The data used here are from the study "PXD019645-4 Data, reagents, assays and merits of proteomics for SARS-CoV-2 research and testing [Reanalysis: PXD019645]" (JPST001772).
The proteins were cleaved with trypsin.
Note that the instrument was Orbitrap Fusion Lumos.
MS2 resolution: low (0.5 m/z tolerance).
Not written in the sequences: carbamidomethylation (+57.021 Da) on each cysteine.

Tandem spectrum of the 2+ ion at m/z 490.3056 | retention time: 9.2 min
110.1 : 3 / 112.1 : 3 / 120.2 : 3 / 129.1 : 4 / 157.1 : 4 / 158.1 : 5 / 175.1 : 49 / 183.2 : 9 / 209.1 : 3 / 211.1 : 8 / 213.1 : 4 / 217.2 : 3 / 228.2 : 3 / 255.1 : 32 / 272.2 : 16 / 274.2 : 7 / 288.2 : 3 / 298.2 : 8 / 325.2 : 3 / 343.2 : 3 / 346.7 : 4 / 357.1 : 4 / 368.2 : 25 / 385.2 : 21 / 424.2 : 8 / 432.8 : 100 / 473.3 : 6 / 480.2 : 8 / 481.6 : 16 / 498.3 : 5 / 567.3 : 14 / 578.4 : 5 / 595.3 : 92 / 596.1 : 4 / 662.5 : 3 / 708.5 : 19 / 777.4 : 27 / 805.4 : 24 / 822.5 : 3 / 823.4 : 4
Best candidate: DRLPLPLR [confident]
Modifications: none
Calculated mass: 978.5974 Da
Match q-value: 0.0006
Neutral mass: 978.597 Da
Explained peaks: {"y(7)²⁺": 432.8, "y(5)": 595.3, "y(1)": 175.1, "b(2)-NH3": 255.1, "a(7)": 777.4, "b(3)-NH3 or y(3)-NH3": 368.2, "b(7)": 805.4, "b(3) or y(3)": 385.2, "y(6)": 708.5, "p-H2O²⁺": 481.6, "b(2)": 272.2, "a(5)": 567.3, "y(5)²⁺ or b(5)²⁺": 298.2, "y(4)-H2O": 480.2, "y(1)-NH3": 158.1, "y(4)": 498.3, "y(5) M+1": 596.1, "a(3)": 357.1, "y(1)-H2O": 157.1, "y(2)": 288.2}